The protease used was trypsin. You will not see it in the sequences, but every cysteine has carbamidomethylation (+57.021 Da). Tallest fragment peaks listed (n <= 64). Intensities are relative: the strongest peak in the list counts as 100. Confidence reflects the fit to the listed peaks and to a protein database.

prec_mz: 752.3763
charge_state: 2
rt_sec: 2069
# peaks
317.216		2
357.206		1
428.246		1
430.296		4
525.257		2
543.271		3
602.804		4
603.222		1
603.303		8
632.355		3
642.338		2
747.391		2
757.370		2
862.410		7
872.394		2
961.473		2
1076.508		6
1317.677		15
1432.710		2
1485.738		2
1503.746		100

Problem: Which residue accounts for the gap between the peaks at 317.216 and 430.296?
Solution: The spacing comes out at 113.080. That corresponds to leucine or isoleucine (L/I), residue mass 113.084.

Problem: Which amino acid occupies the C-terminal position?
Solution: Lysine, i.e. K.

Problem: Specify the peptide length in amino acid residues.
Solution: Its length is 14 residues.

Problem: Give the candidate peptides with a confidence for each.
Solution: ADLKDVDDSDLGLK
Reliability: 99%
Other possibilities: nothing close

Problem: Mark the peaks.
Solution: y3 317.216, b4 428.246, y4 430.296, b5-H2O 525.257, b5 543.271, y11++ 602.804, y6 632.355, b6 642.338, y7 747.391, b7 757.370, y8 862.410, b8 872.394, y9 961.473, y10 1076.508, y12 1317.677, y13 1432.710, parent 1503.746

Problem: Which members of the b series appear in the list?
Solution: b4, b5, b6, b7 and b8.